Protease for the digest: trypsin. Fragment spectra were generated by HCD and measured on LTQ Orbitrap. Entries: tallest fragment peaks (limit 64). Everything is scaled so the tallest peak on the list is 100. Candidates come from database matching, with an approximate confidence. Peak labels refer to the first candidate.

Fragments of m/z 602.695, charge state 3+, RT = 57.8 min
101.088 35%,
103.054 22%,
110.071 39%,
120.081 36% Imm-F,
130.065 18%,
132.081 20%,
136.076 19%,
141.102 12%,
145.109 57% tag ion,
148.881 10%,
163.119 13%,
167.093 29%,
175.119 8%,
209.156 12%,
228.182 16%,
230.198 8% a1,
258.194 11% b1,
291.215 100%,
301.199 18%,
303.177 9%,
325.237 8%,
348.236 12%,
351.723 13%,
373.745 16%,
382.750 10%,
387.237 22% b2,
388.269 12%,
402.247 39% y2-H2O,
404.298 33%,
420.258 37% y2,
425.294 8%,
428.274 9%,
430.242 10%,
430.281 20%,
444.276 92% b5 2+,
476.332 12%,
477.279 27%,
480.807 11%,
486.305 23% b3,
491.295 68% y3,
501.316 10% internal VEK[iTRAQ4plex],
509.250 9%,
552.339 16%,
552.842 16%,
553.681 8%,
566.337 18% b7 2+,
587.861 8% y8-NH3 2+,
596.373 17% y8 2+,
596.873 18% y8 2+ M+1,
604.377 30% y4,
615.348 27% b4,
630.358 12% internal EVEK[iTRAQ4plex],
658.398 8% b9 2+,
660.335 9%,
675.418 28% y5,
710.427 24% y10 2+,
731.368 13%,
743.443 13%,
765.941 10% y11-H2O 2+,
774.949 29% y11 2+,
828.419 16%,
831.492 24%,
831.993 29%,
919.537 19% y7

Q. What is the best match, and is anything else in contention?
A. [iTRAQ4plex]-IEVEK[iTRAQ4plex]PFAIAK[iTRAQ4plex]E
Chance of being right: 99%
Other possibilities: none found

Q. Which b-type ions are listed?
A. b1, b2, b3, b4, b5, b7 and b9.

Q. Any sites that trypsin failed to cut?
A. 1, C-terminal to K11.

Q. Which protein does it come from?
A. Peptidyl-prolyl cis-trans isomerase B (PPIB, P23284), residues 205 to 216.